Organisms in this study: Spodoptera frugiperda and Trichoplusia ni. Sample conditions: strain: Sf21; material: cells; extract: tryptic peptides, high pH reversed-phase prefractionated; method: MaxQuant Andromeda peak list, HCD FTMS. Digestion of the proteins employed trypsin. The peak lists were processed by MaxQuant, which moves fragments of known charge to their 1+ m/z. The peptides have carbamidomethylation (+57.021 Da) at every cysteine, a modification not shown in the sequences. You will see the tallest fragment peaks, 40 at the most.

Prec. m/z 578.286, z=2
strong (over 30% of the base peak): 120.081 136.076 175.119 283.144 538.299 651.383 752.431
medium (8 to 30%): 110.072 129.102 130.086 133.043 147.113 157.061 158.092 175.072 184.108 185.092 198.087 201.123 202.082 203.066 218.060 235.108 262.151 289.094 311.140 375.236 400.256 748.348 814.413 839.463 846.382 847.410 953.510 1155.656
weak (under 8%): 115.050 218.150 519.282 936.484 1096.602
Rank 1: SDNSTLYLSR
Match probability: 85%
Other candidates: SDNSTLYISR (confidence 10%)
Mass alone cannot separate the I and L versions.
PTMs: none; Theoretical neutral mass: 1154.5568 Da; Explained intensity: 45%; Cleavages seen: 8 of 9
Fragment annotation for the leading candidate: 136.076 -> Y immonium | 158.092 -> y1-NH3 | 175.072 -> a2 | 175.119 -> y1 | 201.123 -> int(LS) | 202.082 -> int(NS) | 203.066 -> b2 | 262.151 -> y2 | 375.236 -> y3 | 538.299 -> y4 | 651.383 -> y5 | 752.431 -> y6 | 839.463 -> y7 | 936.484 -> y8-NH3 | 953.510 -> y8